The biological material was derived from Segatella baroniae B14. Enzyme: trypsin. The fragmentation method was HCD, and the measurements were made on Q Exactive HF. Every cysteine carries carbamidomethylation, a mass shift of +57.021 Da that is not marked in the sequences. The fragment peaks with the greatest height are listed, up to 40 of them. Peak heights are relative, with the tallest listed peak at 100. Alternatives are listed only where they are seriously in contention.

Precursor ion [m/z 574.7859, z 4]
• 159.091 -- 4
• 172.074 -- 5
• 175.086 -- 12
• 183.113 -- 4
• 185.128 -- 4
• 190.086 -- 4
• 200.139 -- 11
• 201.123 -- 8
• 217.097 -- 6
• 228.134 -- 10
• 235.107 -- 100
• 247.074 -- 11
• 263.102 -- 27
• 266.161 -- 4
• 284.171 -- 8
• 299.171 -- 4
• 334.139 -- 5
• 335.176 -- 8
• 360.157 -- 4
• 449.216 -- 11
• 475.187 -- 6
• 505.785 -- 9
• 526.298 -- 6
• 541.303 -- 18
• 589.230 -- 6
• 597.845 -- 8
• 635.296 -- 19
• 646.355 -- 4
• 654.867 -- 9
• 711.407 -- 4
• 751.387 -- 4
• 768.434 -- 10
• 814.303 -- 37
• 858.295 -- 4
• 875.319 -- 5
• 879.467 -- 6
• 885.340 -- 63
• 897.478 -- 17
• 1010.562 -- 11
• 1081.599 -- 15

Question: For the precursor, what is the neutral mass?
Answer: Evaluating 4 × (m/z − 1.00728) gives 2295.114 Da.

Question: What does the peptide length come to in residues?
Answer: The peptide has 20 residues.

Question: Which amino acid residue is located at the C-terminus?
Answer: Lysine, i.e. K.

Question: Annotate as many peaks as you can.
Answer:
y2+ +HK	284.171
y4+ +LE	526.298
y6+ +NK	768.434
y7+ +E	897.478
y8+ +I	1010.562
y8++	505.785
y9+ +A	1081.599
y9++	541.303
y10++ +I	597.845
y11++ +N	654.867
y12++ +L	711.407
b2+ +MD	247.074
b3+ +L	360.157
b4+ +D	475.187
b5+ +N	589.230
b8+ +DGN	875.319
y2-H2O+	266.161
y7-H2O+	879.467
y11-NH3++	646.355
b8-NH3+	858.295
int. NIA	299.171

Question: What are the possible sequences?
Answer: MDLDNDGNLNIAIENKLEHK (confidence 0.99)

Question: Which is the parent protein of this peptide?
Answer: Small heat shock protein (hsp20, D8DTJ5), residues 62 to 81.